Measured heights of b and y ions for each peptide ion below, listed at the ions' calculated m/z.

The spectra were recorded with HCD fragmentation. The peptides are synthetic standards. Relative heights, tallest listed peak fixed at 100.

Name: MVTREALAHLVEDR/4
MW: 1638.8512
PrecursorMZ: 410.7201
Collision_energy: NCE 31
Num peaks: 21
175.119 31 y(1)
231.116 5 b(2)
290.146 28 y(2)
316.174 2 y(5) 2+
384.704 34 y(6) 2+
419.188 33 y(3)
420.222 4 y(7) 2+
470.588 55 y(12) 3+
476.764 2 y(8) 2+
503.611 76 y(13) 3+
505.266 1 b(9) 2+
512.283 2 y(9) 2+
518.257 100 y(4)
576.804 2 y(10) 2+
631.341 85 y(5)
688.345 2 b(6)
705.378 2 y(12) 2+
768.400 10 y(6)
801.429 2 b(7)
839.437 3 y(7)
872.466 5 b(8)

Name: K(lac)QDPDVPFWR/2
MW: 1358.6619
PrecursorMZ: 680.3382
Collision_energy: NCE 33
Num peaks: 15
175.119 14 y(1)
329.182 30 b(2)
361.198 4 y(2)
444.209 29 b(3)
458.737 2 y(7) 2+
508.267 3 y(3)
541.262 1 b(4)
605.319 53 y(4)
656.289 3 b(5)
704.388 58 y(5)
755.357 4 b(6)
819.415 6 y(6)
916.468 100 y(7)
1031.495 34 y(8)
1159.553 7 y(9)

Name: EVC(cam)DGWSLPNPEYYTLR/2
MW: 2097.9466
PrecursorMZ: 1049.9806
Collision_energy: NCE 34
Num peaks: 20
175.119 10 y(1)
229.118 2 b(2)
288.203 9 y(2)
389.149 2 b(3)
389.251 4 y(3)
504.176 1 b(4)
552.314 5 y(4)
561.197 2 b(5)
715.377 8 y(5)
747.277 2 b(6)
834.309 3 b(7)
844.420 2 y(6)
941.473 19 y(7)
1055.516 5 y(8)
1152.568 100 y(9)
1265.652 16 y(10)
1352.684 31 y(11)
1538.764 5 y(12)
1595.785 6 y(13)
1710.812 2 y(14)

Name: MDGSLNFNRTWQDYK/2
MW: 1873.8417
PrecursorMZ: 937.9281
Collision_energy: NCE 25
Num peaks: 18
147.113 8 y(1)
310.176 73 y(2)
425.203 14 y(3)
553.262 4 y(4)
739.341 6 y(5)
742.868 4 y(11) 2+
783.344 18 b(13) 2+
814.894 100 y(13) 2+
840.389 2 y(6)
864.875 6 b(14) 2+
872.408 2 y(14) 2+
996.490 2 y(7)
1035.468 2 b(9)
1110.533 4 y(8)
1136.515 6 b(10)
1322.595 8 b(11)
1450.653 8 b(12)
1565.680 33 b(13)

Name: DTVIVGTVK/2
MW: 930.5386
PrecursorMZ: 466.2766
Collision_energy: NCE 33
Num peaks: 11
147.113 44 y(1)
217.082 39 b(2)
246.181 20 y(2)
316.150 11 b(3)
347.229 8 y(3)
404.250 45 y(4)
429.234 4 b(4)
503.319 87 y(5)
616.403 100 y(6)
715.471 45 y(7)
816.519 4 y(8)

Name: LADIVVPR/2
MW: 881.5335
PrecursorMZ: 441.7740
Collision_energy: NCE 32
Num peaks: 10
175.119 6 y(1)
185.128 28 b(2)
272.172 17 y(2)
300.155 41 b(3)
371.240 24 y(3)
413.239 2 b(4)
470.309 70 y(4)
583.393 42 y(5)
698.420 100 y(6)
769.457 38 y(7)

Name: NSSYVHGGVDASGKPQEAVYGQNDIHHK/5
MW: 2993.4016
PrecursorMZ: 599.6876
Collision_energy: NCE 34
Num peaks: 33
147.113 34 y(1)
202.082 60 b(2)
211.119 6 y(3) 2+
267.661 16 y(4) 2+
284.172 59 y(2)
325.174 9 y(5) 2+
421.231 55 y(3)
446.225 9 y(7) 2+
474.736 29 y(8) 2+
528.918 12 b(16) 3+
534.315 35 y(4)
544.244 7 b(11) 2+
545.934 29 y(14) 3+
556.268 55 y(9) 2+
605.802 14 y(10) 2+
607.639 14 y(16) 3+
636.650 22 y(17) 3+
641.320 14 y(11) 2+
649.342 44 y(5)
660.329 30 y(18) 3+
698.672 23 y(19) 3+
763.385 80 y(6)
792.874 18 b(16) 2+
802.348 13 b(8)
815.395 21 y(23) 3+
818.397 98 y(14) 2+
891.443 19 y(7)
948.465 100 y(8)
1047.504 15 y(19) 2+
1111.528 78 y(9)
1210.596 15 y(10)
1281.633 11 y(11)
1410.676 11 y(12)

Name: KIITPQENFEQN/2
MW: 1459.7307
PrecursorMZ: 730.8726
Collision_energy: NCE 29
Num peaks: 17
133.061 92 y(1)
242.186 16 b(2)
261.119 59 y(2)
355.270 63 b(3)
390.162 12 y(3)
456.318 100 b(4)
462.761 10 b(8) 2+
536.295 17 b(9) 2+
664.846 33 b(11) 2+
681.429 16 b(6)
810.472 23 b(7)
924.515 30 b(8)
1005.427 53 y(8)
1071.583 28 b(9)
1106.475 12 y(9)
1200.626 63 b(10)
1328.684 17 b(11)

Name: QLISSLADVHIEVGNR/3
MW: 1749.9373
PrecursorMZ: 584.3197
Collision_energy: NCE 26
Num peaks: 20
175.119 1 y(1)
242.150 18 b(2)
346.183 3 y(3)
355.234 6 b(3)
412.722 10 y(7) 2+
445.252 6 y(4)
462.257 23 y(8) 2+
519.770 9 y(9) 2+
555.289 26 y(10) 2+
574.294 17 y(5)
611.831 20 y(11) 2+
655.347 37 y(12) 2+
687.378 19 y(6)
698.863 100 y(13) 2+
755.405 58 y(14) 2+
811.947 5 y(15) 2+
824.437 13 y(7)
923.506 4 y(8)
1038.533 4 y(9)
1109.570 3 y(10)

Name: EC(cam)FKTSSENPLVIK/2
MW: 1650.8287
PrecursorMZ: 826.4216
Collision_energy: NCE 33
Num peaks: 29
147.113 42 y(1)
260.197 77 y(2)
290.081 75 b(2)
359.265 35 y(3)
437.149 14 b(3)
472.349 2 y(4)
542.224 42 b(9) 2+
565.244 6 b(4)
569.402 47 y(5)
590.751 39 b(10) 2+
608.351 17 y(11) 2+
647.293 25 b(11) 2+
666.292 19 b(5)
681.885 13 y(12) 2+
683.445 13 y(6)
696.827 4 b(12) 2+
753.324 4 b(6)
761.900 10 y(13) 2+
812.488 7 y(7)
899.520 22 y(8)
969.398 7 b(8)
986.552 57 y(9)
1083.441 76 b(9)
1087.599 100 y(10)
1215.694 33 y(11)
1293.578 13 b(11)
1362.763 19 y(12)
1392.646 14 b(12)
1505.730 2 b(13)

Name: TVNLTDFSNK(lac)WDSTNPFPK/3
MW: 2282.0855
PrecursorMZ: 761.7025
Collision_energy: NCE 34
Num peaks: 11
147.113 86 y(1)
201.123 80 b(2)
244.166 99 y(2)
315.166 90 b(3)
428.250 22 b(4)
488.287 70 y(4)
703.377 19 y(6)
790.409 50 y(7)
905.436 100 y(8)
1091.516 62 y(9)
1091.526 62 y(18) 2+

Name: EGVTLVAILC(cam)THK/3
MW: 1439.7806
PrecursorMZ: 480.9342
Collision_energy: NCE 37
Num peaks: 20
147.113 12 y(1)
187.071 16 b(2)
284.172 41 y(2)
286.140 3 b(3)
329.671 9 y(5) 2+
385.219 27 y(3)
386.213 15 y(6) 2+
387.187 3 b(4)
421.731 13 y(7) 2+
471.266 13 y(8) 2+
500.271 5 b(5)
527.807 2 y(9) 2+
545.250 62 y(4)
599.340 1 b(6)
658.334 100 y(5)
670.377 2 b(7)
771.418 49 y(6)
842.455 91 y(7)
941.524 30 y(8)
1054.608 1 y(9)